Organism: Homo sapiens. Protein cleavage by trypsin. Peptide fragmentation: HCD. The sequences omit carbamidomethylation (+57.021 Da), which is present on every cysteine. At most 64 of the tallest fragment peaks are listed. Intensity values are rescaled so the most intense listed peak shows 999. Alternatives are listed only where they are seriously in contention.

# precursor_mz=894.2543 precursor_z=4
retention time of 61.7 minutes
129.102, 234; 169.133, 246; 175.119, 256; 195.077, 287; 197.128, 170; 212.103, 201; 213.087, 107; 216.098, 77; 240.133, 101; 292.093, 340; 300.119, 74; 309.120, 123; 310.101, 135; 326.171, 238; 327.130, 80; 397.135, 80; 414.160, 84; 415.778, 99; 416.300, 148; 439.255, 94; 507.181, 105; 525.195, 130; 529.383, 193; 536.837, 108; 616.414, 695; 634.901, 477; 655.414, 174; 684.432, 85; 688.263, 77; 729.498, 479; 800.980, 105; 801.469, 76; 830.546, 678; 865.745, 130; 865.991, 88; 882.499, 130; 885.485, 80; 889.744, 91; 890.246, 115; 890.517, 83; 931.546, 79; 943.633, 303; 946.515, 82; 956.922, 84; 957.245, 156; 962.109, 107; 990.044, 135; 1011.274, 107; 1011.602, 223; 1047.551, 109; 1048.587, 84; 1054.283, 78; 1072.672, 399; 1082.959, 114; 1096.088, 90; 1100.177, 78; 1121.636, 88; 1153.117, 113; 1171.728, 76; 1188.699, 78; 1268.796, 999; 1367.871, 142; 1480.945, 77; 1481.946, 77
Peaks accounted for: internal VP-CO (169.133) | y1 (175.119) | b2-NH3 (195.077) | internal VP (197.128) | b2 (212.103) | internal PD (213.087) | internal SQ (216.098) | internal PDS (300.119) | b3-H2O (309.120) | b3-NH3 (310.101) | internal PVE (326.171) | b3 (327.130) | b4-NH3 (397.135) | b4 (414.160) | y7 2+ (415.778) | y3 (416.300) | internal PVEI (439.255) | b5-NH3 (525.195) | y4 (529.383) | y9 2+ (536.837) | y5 (616.414) | y11 2+ (634.901) | y12 2+ (684.432) | b6-NH3 (688.263) | y6 (729.498) | y7 (830.546) | precursor-NH3 4+ (889.744) | y8 (943.633) | y25 3+ (956.922) | y17 2+ (962.109) | y26 3+ (1011.274) | y26 3+ 13C (1011.602) | y9 (1072.672) | y28 3+ (1082.959) | y19 2+ (1100.177) | b20 2+ (1153.117) | y10 (1171.728) | y11 (1268.796) | y12 (1367.871) | y13 (1480.945) | y13 13C (1481.946)
Sequence: NPDSQYGELIEKYIKEGKIVPVEITISLLKR isolated at M+1, 0.90
Molecular formula: C163H270N40O49
Monoisotopic mass: 3571.9865 Da
Order not shown by the fragments: N1-P2, G7-K12, Y13-I14, K15-K18, L29-K30